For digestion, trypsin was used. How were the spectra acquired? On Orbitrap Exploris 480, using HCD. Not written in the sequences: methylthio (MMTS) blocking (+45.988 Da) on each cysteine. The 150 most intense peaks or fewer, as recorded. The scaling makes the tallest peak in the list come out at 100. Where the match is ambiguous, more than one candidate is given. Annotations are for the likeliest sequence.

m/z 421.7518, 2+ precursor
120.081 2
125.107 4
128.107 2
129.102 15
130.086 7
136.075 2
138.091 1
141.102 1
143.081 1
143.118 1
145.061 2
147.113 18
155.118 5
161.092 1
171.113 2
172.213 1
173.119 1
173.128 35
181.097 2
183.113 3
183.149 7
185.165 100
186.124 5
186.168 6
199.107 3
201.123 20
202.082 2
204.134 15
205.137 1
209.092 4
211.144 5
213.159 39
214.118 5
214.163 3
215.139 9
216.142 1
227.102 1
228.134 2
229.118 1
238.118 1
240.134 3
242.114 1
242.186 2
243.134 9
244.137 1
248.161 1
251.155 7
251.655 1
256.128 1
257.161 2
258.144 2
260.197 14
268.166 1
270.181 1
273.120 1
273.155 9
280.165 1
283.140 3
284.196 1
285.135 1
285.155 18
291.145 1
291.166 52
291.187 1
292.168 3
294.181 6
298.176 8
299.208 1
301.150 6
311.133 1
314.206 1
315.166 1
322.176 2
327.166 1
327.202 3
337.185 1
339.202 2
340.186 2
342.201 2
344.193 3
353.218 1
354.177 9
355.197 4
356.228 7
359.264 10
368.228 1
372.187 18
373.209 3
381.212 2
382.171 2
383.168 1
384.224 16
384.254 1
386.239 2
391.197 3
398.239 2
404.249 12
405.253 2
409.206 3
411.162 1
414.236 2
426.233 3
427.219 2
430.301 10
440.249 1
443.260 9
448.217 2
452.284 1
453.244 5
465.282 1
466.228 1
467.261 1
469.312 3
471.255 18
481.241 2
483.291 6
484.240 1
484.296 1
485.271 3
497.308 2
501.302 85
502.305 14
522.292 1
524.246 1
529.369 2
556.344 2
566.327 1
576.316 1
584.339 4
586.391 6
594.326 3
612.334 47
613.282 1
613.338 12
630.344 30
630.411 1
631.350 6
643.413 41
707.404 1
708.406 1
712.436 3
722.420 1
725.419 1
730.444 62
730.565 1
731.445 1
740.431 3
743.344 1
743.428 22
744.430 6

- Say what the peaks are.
  m/z 129.102: y1-H2O
m/z 130.086: y1-NH3
m/z 145.061: int. SG
m/z 147.113: y1
m/z 183.149: int. PL-CO
m/z 185.165: a2
m/z 186.124: y2-H2O
m/z 186.168: a2 13C
m/z 199.107: int. EP-CO
m/z 204.134: y2
m/z 205.137: y2 13C
m/z 209.092: int. EP-H2O
m/z 211.144: int. PL
m/z 213.159: b2
m/z 214.163: b2 13C
m/z 215.139: int. LE-CO
m/z 216.142: int. LE-CO 13C
m/z 227.102: int. EP
m/z 243.134: int. LE
m/z 244.137: int. LE 13C
m/z 251.155: y5²⁺
m/z 251.655: y5²⁺ 13C
m/z 273.155: y3-H2O
m/z 280.165: int. PLS-H2O
m/z 291.166: y3
m/z 292.168: y3 13C
m/z 298.176: int. PLS
m/z 314.206: a3
m/z 322.176: int. LEP-H2O
m/z 340.186: int. LEP
m/z 342.201: b3
m/z 355.197: int. PLSG
m/z 386.239: y4-H2O
m/z 404.249: y4
m/z 405.253: y4 13C
m/z 427.219: int. EPLS
m/z 483.291: y5-H2O
m/z 484.296: y5-H2O 13C
m/z 501.302: y5
m/z 502.305: y5 13C
m/z 612.334: y6-H2O
m/z 613.338: y6-H2O 13C
m/z 630.344: y6
m/z 631.350: y6 13C
m/z 725.419: y7-H2O
m/z 743.428: y7
m/z 744.430: y7 13C

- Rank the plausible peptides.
  VLEPLSGK (0.99)
Probable co-eluting peptide: LSGGVAVIK/2 at m/z 422.27, with b2 201.123, b3 258.144, y2 260.197, b4 315.166, y3 359.264, b5 414.236, y4 430.301, b6 485.271, y5 529.369, b7 584.339, y6 586.391, y7 643.413, y8 730.444